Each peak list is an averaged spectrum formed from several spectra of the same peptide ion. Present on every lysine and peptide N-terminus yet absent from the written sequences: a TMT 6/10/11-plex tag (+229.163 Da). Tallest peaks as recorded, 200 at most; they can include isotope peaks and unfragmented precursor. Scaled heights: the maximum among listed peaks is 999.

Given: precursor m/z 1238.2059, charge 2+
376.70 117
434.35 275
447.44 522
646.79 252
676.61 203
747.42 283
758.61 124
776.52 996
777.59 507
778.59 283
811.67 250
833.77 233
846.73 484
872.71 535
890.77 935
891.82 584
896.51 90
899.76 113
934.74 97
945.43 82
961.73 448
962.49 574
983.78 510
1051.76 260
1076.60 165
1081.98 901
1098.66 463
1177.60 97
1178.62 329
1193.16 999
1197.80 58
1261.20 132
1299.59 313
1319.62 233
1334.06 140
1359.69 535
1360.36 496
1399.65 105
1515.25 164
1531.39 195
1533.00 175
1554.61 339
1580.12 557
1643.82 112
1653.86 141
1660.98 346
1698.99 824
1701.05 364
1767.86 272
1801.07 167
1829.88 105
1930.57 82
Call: FGIVEGLMTTVHAITATQK [high]
Modifications: only the fixed ones | Molecular formula: C106[13C]8H189N25[15N]2O31S | Explained intensity: 32% | Cleavages seen: 12 of 18 | Stretches of unproven order: F1-G2, I3-V4, L7-M8, A16-K19
Assignments: b2+ = 434.35 | y4+ = 676.61 | a5+ = 747.42 | y5+ = 777.59 | y5+ M+1 = 778.59 | y6+ = 890.77 | y6+ M+1 = 891.82 | y7+ = 961.73 | b8+ = 1076.60 | y8+ = 1098.66 | b9+ = 1177.60 | y9+ = 1197.80 | y13+ = 1643.82 | b14+ = 1698.99 | y14+ = 1701.05 | y15+ = 1829.88

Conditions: The material is from Zea mays. Fragmentation was done with CID. Fragments were measured at unit resolution, so match them within 0.5 m/z.